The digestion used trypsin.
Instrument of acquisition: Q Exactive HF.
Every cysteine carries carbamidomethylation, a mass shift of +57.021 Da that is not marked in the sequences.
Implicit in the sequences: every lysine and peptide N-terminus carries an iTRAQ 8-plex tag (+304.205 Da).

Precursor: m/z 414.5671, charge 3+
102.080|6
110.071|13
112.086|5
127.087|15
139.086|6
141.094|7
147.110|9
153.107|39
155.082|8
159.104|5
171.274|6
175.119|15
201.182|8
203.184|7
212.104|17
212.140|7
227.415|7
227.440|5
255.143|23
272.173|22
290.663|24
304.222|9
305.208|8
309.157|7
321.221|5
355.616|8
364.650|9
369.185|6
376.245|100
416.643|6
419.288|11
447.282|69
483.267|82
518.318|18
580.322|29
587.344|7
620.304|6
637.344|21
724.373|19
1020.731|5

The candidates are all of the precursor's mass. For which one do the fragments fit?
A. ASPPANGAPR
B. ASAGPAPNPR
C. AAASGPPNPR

AAASGPPNPR, labeled C.

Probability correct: 99%
Ions assigned: {"y1": 175.119, "y2": 272.173, "y4": 483.267, "y5": 580.322, "y5^2+": 290.663, "y6": 637.344, "y7": 724.373, "b1": 376.245, "b2": 447.282, "b3": 518.318, "y2-17": 255.143, "y3-17": 369.185, "y6-17": 620.304, "b4-18": 587.344, "a2": 419.288, "int(GP-28)": 127.087, "int(GP)": 155.082, "int(PN)": 212.104, "int(PPN)": 309.157, "imm(R-17)": 112.086}